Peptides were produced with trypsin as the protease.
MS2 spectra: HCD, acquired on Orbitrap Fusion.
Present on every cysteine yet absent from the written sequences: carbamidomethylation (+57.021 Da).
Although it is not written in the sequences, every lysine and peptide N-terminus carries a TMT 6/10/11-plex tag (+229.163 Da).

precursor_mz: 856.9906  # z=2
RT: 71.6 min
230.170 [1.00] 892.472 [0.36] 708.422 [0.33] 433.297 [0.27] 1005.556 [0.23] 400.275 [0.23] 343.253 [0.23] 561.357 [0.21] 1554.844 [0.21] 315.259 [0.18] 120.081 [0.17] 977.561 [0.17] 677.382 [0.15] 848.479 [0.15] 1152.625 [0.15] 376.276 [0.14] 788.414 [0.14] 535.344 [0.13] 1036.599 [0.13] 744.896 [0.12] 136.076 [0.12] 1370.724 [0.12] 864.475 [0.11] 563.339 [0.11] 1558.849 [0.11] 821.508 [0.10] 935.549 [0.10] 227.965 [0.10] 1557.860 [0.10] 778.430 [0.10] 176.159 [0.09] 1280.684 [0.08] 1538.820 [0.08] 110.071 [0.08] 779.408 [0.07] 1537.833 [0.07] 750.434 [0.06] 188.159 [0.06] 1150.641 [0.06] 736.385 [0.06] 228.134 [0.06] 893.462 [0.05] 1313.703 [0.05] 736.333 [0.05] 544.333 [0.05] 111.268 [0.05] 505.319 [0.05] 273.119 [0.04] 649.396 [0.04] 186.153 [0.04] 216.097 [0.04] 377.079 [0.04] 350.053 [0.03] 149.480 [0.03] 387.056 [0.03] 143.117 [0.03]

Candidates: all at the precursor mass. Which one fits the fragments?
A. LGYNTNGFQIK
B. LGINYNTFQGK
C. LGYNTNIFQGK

LGYNTNIFQGK, option C.

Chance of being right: 0.99
Annotated peaks: 376.276 y1; 433.297 y2; 561.357 y3; 708.422 y4; 821.508 y5; 935.549 y6; 1036.599 y7; 1150.641 y8; 1313.703 y9; 1370.724 y10; 343.253 b1; 400.275 b2; 563.339 b3; 677.382 b4; 778.430 b5; 892.472 b6; 1005.556 b7; 1152.625 b8; 1280.684 b9; 544.333 y3-NH3; 315.259 a1; 535.344 a3; 750.434 a5; 864.475 a6; 977.561 a7; 848.479 prec-NH3 2+; 216.097 int NT; 228.134 int NI; 120.081 immonium F; 136.076 immonium Y; 230.170 tag ion